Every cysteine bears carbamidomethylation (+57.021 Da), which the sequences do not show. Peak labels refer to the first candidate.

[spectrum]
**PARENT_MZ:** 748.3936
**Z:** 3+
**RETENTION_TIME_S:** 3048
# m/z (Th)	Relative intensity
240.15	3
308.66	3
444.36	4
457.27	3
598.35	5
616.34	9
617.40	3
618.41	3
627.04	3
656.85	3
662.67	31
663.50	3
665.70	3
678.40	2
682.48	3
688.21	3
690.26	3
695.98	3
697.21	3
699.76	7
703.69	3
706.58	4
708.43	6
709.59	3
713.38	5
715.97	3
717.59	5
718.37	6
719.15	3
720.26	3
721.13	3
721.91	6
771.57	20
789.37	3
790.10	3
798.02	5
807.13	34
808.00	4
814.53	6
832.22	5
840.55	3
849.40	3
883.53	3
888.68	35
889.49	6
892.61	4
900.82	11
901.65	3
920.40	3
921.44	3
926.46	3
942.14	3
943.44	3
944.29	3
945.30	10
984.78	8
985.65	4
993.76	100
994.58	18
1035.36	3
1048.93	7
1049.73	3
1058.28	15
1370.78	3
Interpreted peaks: y5 at 616.34; y7 +TN(deam) at 832.22; y8 +L at 945.30; y14^2 at 771.57; y15^2 +A at 807.13; y16^2 +Y at 888.68; y18^2 +PL at 993.76; y19^2 +E at 1058.28; b8 at 920.40; b17^2 at 900.82; y12^2 or y18^3 at 662.67; y18-18^2 or y18-17^2 at 984.78; y5 iso1 at 617.40
Ranked matches:
- KEPLYAAFPGSHLTN(deam)GDLRR (prob. 95%)
PTMs: deamidation on N15
Molecular formula: C100H155N29O30
Calculated monoisotopic mass: 2242.1495 Da
Precursor error: +4.2 ppm
Intensity explained: 59%
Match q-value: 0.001

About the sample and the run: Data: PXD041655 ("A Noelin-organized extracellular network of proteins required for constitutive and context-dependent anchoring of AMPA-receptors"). Species in the dataset: Mus musculus and Rattus norvegicus. Sample details: method: Orbitrap Elite, nanoLC-MS/MS, CID top-10, positive; genotype: Noelin-1 knockout; treatment: affinity purification with anti-Noelin-1 antibody (commercial). enzyme=trypsin. Fragmentation = CID. Fragment tolerance: 0.5 m/z.